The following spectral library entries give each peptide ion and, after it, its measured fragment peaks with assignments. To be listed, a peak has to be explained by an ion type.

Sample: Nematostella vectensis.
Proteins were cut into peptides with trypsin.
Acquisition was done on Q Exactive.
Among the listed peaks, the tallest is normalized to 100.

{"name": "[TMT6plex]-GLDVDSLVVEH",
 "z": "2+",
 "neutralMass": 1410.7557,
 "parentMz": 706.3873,
 "mz": [102.06, 110.07, 156.08, 171.15, 173.13, 183.11, 199.14, 201.12, 229.12, 230.17, 267.11, 285.12, 287.19, 300.19, 366.18, 372.28, 384.19, 400.27, 483.25, 515.30, 614.37, 729.40, 788.43, 798.42, 816.43, 901.52, 911.50, 929.51, 1000.58, 1010.57, 1028.58, 1127.65, 1256.69],
 "relInt": [4, 49, 100, 2, 2, 1, 2, 3, 2, 11, 32, 17, 3, 1, 1, 2, 9, 4, 2, 25, 8, 32, 3, 23, 45, 15, 16, 50, 4, 1, 37, 12, 6],
 "label": ["imm(E)", "imm(H)", "y1", "int VV-CO", "int SL-CO", "int SL-H2O", "int VV", "int SL", "int LD", "tag ion", "y2-H2O", "y2", "b1", "int SLV", "y3-H2O", "a2", "y3", "b2", "y4", "b3", "b4", "b5", "a6", "b6-H2O", "b6", "a7", "b7-H2O", "b7", "a8", "b8-H2O", "b8", "b9", "b10"]}
Match confidence: 0.99